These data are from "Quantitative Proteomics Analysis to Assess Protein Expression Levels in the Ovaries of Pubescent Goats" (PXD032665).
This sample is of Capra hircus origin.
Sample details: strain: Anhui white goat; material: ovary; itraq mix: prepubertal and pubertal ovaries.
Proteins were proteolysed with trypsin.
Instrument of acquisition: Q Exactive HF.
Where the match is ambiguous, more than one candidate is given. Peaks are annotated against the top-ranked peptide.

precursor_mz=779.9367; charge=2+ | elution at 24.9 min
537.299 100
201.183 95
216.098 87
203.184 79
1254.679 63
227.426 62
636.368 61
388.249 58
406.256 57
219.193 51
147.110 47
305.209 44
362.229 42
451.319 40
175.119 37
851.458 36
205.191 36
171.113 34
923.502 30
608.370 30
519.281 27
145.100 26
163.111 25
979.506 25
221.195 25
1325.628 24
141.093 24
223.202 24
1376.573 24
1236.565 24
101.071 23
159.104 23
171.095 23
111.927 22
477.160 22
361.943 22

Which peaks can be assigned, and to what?
537.299 b2, 636.368 b3, 406.256 b1, 451.319 y1, 851.458 b5, 923.502 y5, 608.370 a3, 519.281 b2-H2O, 979.506 b6, 101.071 immonium Q

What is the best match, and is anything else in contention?
(+304.21)-TMVSQQEK(+304.21)
Probability: 98%

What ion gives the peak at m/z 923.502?
m/z 923.502 is due to y5, that is, the last 5 residues (SQQEK), charge 1+.

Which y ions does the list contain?
y1 and y5.

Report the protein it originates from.
ATP binding cassette subfamily D member 3 (ABCD3, A0A452FTD1), residues 406 to 413; the same sequence is also encoded elsewhere (other genes: 6).